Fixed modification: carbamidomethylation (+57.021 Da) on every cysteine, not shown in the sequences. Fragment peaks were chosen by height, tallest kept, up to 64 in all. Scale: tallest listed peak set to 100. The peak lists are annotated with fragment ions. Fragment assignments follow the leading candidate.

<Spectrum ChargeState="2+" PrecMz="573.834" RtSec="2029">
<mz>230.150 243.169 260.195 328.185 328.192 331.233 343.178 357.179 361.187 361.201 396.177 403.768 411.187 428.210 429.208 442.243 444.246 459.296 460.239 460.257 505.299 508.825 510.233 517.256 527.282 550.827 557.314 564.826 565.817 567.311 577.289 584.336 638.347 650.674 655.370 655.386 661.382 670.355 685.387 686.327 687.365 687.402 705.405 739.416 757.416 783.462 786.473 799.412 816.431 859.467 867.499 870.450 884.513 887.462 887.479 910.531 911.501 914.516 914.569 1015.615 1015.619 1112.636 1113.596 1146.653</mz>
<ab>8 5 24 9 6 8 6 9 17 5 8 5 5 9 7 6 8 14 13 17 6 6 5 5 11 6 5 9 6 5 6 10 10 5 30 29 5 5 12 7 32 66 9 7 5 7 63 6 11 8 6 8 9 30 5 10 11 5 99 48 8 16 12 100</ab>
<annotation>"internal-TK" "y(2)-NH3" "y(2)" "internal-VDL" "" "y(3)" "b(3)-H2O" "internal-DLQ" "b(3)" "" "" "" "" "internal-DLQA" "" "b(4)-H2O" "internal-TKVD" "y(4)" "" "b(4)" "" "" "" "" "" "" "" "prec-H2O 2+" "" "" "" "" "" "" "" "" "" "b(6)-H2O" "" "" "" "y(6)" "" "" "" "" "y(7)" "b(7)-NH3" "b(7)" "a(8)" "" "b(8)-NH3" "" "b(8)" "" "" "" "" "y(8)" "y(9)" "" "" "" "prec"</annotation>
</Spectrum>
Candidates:
1. MTKVDLQAKL | confident
Modifications: none
Elemental formula: C50H91N13O15S
Theoretical neutral mass: 1145.6478 Da
Explained intensity: 62%
Bond coverage: 7 of 9
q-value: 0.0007
Taxon: Homo sapiens

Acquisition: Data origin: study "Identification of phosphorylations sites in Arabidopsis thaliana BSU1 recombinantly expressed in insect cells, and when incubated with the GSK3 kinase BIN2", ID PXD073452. Sample source (organism): Arabidopsis thaliana. Digestion: chymotrypsin.